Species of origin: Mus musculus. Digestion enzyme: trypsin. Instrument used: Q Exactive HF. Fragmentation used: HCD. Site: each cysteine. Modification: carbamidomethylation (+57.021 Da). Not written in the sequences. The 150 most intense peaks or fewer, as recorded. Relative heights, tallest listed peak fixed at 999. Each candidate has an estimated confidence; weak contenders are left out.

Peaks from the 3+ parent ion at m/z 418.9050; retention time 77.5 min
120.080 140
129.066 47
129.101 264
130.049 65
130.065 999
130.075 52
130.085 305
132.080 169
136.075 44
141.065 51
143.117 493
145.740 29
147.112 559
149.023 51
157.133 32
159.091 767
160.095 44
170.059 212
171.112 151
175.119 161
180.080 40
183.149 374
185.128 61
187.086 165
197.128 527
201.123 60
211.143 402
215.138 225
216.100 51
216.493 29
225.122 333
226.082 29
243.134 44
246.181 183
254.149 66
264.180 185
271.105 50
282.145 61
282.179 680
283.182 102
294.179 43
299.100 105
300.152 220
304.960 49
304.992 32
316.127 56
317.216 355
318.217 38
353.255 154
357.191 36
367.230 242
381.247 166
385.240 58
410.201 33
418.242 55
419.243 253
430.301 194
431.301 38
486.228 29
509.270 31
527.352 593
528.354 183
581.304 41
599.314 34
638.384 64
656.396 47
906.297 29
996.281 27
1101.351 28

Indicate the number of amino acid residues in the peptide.
Its length is 11 residues.

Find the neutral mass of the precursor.
1253.693 Da, found by subtracting 1.00728 from the m/z and multiplying the difference by 3.

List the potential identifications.
ELGIWEPLAVK
Chance of being right: 99%

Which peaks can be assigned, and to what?
y1	147.112
y2	246.181
y3	317.216
y4	430.301
y5	527.352
y5 2+	264.180
y6	656.396
b2	243.134
b3	300.152
b5	599.314
y1-H2O	129.101
y1-NH3	130.085
y6-H2O	638.384
b2-H2O	225.122
b3-H2O	282.145
b5-H2O	581.304
a2	215.138
internal PLA	282.179
internal GIW	357.191
internal PLAV	381.247
imm. W	159.091
imm. W isotope	160.095
internal PLA isotope	283.182
y3 isotope	318.217
y4 isotope	431.301
y5 isotope	528.354

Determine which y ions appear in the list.
y1, y2, y3, y4, y5 and y6.